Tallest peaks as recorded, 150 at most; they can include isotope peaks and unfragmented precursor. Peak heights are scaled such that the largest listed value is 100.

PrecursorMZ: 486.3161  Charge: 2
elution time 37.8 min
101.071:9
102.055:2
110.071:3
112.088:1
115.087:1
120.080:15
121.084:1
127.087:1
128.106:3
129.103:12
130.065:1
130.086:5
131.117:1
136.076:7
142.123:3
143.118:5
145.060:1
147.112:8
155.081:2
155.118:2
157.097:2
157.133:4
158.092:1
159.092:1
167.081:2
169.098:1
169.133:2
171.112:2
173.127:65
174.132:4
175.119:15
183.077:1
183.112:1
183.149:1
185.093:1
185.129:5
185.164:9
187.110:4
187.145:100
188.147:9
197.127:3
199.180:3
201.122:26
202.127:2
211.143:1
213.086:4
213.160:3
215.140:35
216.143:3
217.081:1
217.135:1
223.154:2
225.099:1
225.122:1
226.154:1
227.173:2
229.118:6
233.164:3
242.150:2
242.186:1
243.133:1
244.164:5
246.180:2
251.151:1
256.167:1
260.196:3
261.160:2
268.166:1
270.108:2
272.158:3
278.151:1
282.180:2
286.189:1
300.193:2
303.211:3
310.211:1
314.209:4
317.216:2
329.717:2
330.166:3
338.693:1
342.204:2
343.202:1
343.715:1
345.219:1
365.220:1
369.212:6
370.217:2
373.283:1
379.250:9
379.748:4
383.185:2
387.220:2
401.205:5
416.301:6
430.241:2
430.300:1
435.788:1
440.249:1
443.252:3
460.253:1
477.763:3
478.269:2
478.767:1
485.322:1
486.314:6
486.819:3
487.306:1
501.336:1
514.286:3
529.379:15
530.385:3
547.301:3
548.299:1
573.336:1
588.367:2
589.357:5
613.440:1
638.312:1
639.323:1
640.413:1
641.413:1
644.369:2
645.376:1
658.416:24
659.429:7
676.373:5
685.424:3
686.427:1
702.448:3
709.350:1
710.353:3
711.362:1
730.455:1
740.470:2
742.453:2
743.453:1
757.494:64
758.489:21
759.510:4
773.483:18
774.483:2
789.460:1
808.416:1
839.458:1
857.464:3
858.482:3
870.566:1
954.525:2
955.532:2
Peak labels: y1 +R 175.119, y2 +K 303.211, y3 +I 416.301, y4 +L 529.379, y5 +E 658.416, y5(2+) 329.717, y6 +V 757.494, y6(2+) 379.250, y7 +I 870.566, y7(2+) 435.788, b2 +TI 215.140, b3 +V 314.209, b4 +E 443.252, y1-NH3 158.092, y2-NH3 286.189, y5-H2O 640.413, y6-NH3 740.470, b2-H2O 197.127, a2 187.145, precursor(2+) 486.314, IV-CO internal 185.164, LI-CO internal 199.180, VE-CO internal 201.122, IV internal 213.160, EL-H2O internal 225.122, LI internal 227.173, VE internal 229.118, IK internal 242.186, EL internal 243.133, IVE internal 342.204, imm E 102.055, imm R-NH3 112.088, a2 M+1 188.147, VE-CO internal M+1 202.127, b2 M+1 216.143, precursor(2+) M+1 486.819, y4 M+1 530.385, y5-H2O M+1 641.413
Peptide call: TIVELIKR [99%]
Elemental formula: C44H82N12O12; Monoisotopic mass: 970.6175 Da; Cleavages seen: 7 of 7; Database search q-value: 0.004; Neutral mass: 970.618 Da; Cleavage: one end was not made by the enzyme; Stretches of unproven order: none

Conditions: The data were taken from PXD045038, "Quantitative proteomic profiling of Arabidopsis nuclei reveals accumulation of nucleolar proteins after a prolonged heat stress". Organism: Arabidopsis thaliana. Sample details: strain: Col-0; material: seedling nuclei; time: 15-day-old seedlings; medium: MS medium with 1% sucrose; extract: nuclear protein extract. Peptides were generated by digestion with trypsin. The instrument was Q Exactive Plus.